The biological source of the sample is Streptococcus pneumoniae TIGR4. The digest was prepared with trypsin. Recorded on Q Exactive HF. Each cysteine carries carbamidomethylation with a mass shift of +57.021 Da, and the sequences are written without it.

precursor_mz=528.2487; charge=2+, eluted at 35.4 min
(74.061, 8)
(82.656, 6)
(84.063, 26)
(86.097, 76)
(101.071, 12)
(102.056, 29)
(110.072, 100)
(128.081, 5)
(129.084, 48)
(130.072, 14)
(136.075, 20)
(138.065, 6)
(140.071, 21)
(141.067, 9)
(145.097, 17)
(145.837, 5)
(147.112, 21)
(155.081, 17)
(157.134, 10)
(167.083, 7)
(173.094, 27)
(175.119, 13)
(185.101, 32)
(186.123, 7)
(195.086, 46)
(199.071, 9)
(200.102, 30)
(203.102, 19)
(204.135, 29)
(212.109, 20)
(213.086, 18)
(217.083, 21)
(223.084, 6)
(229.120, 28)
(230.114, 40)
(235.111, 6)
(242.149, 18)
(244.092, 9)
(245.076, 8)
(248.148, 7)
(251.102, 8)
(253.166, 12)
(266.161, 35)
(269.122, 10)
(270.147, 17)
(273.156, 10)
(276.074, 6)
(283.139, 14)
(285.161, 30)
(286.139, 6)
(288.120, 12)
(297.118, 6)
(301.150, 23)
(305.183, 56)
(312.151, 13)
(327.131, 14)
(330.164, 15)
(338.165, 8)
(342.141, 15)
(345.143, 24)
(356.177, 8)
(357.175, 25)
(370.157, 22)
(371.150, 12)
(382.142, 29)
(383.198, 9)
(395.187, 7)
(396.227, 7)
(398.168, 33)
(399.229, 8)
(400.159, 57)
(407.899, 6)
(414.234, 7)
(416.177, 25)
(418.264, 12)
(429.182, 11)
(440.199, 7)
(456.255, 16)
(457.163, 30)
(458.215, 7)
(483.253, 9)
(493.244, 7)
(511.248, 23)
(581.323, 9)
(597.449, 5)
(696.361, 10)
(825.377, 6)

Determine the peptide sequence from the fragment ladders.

Precursor m/z = 528.2487, charge = 2+, neutral mass = 1054.483 Da.

From the C-terminus, the y series, with water plus one proton (19.018) as its origin:
y1 147.112: +128.094 = K
y2 204.135: +57.023 = G
y3 305.183: +101.048 = T
y4 418.264: +113.081 = L/I
y5 581.323: +163.059 = Y
y6 696.361: +115.038 = D
Taking the last y ion from MH+ leaves 359.13 = an unread stretch

So far the sequence reads <gap 359.13>DYLTGK, with masses in place of the unread parts. L = Leu or Ile.

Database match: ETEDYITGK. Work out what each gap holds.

The gap of 359.13 is ETE, calculated 359.133.
Peptide mass: 1054.482 Da (calculated).

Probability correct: 99%
Assignments:
| m/z | ion |
|---|---|
| 147.112 | y1 |
| 204.135 | y2 |
| 305.183 | y3 |
| 418.264 | y4 |
| 581.323 | y5 |
| 696.361 | y6 |
| 186.123 | y2-H2O |
| 213.086 | b2-H2O |
| 457.163 | b4-H2O |
| 102.056 | a1 |
| 203.102 | a2 |
| 74.061 | imm T |
| 86.097 | imm L/I |
| 136.075 | imm Y |